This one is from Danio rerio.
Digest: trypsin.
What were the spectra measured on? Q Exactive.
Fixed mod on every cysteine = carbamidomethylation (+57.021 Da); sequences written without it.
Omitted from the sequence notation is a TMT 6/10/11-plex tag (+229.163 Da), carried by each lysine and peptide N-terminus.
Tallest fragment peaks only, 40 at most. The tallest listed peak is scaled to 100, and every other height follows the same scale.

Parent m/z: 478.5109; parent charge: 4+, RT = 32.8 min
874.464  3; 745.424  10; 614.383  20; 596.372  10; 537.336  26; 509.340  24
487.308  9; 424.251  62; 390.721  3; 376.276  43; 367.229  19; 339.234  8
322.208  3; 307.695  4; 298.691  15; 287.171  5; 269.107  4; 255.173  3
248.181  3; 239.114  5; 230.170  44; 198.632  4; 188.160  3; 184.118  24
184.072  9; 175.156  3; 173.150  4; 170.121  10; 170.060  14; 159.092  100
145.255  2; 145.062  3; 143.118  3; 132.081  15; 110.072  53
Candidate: HGLWGSGLEMHTK
How sure: 0.99
Also possible: none in contention
Mods: only the fixed ones
Formula: C80[13C]8H137N21[15N]2O22S
Monoisotopic mass: 1910.0238 Da
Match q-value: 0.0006
From protein: Betaine--homocysteine S-methyltransferase 1 (bhmt, Q32LQ4)
Protein positions: 323-335
Ions assigned: W immonium = 159.09, b2 = 424.25, H immonium = 110.07, intact tag = 230.17, y1 = 376.28, b3 = 537.34, a3 = 509.34, b1^2 = 184.12, y3 = 614.38, b1 = 367.23, y3-H2O^2 = 298.69, y3-H2O = 596.37, y4 = 745.42, a1 = 339.23, int(HT) = 239.11, y3^2 = 307.70, int(MH) = 269.11, y5 = 874.46, b5^2 = 390.72, int(GS) = 145.06